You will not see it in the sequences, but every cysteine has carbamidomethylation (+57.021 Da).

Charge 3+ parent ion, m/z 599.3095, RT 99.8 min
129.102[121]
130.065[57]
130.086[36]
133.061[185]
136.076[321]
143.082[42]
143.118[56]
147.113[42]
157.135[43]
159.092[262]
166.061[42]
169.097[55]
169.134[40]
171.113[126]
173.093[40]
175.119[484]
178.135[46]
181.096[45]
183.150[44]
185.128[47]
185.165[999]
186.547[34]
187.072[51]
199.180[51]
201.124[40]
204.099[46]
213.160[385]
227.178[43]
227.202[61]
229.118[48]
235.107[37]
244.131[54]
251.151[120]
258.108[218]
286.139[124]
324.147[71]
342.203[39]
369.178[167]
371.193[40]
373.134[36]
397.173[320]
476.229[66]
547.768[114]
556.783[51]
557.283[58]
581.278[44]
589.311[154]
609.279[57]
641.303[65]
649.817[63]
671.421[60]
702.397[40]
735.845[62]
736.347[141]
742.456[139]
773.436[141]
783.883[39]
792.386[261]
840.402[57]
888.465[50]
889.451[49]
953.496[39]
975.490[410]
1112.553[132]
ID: LVIGDWHSDALLWDR (0.99)
Mods: none; Molecular formula: C83H122N22O23; Precursor mass error: +0.8 ppm; Explained intensity: 60%; Cleavages seen: 11 of 14; Observed mass: 1794.907 Da; Stretches of unproven order: L1-V2, G4-D5, W13-D14
Fragment ions: [(175.119, "y1"), (476.229, "y3"), (589.311, "y4"), (702.397, "y5"), (773.436, "y6"), (888.465, "y7"), (975.490, "y8"), (1112.553, "y9"), (556.783, "y9++"), (649.817, "y10++"), (735.845, "y12++"), (792.386, "y13++"), (213.160, "b2"), (547.768, "b10++"), (641.303, "y10-NH3++"), (783.883, "y13-NH3++"), (185.165, "a2"), (143.118, "IG-CO internal"), (157.135, "AL-CO internal"), (171.113, "IG internal"), (185.128, "AL internal"), (187.072, "DA internal"), (199.180, "LL-CO internal"), (227.178, "LL internal"), (286.139, "IGD internal"), (324.147, "WH internal"), (159.092, "immonium W"), (557.283, "y9++ M+1")]

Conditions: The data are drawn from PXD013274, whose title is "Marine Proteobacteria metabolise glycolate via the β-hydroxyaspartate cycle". The sample analysed here came from Paracoccus denitrificans PD1222. Sample details: strain: PD1222; material: cells; time: mid-exponential phase; extract: SDS lysate, tryptic peptides (SP3). enzyme=trypsin. The instrument was Q Exactive.